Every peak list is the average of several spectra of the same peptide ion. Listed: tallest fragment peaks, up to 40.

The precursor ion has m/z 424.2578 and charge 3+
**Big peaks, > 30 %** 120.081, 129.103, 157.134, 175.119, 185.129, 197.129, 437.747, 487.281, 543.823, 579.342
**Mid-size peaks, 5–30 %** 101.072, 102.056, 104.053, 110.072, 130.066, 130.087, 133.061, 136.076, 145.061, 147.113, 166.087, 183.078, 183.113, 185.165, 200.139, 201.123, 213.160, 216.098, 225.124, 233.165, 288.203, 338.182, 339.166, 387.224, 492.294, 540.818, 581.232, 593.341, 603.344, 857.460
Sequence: IALVTGASRGIGR - 0.99
Modified residues: none
Chemical formula: C54H99N19O16
Theoretical neutral mass: 1269.7517 Da
Residues the ladder does not order: G6-G12
Assignments:
* 157.134 = a2+
* 175.119 = y1+
* 183.113 = int(VT-H2O)
* 185.129 = b2+
* 185.165 = int(LV-CO)
* 201.123 = int(VT)
* 213.160 = int(LV)
* 216.098 = int(GAS)
* 387.224 = y8++
* 437.747 = y9++
* 487.281 = y10++
* 543.823 = y11++
* 579.342 = y12++
* 857.460 = y9-NH3+

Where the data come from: The sample was prepared from Escherichia coli. Acquired with HCD fragmentation.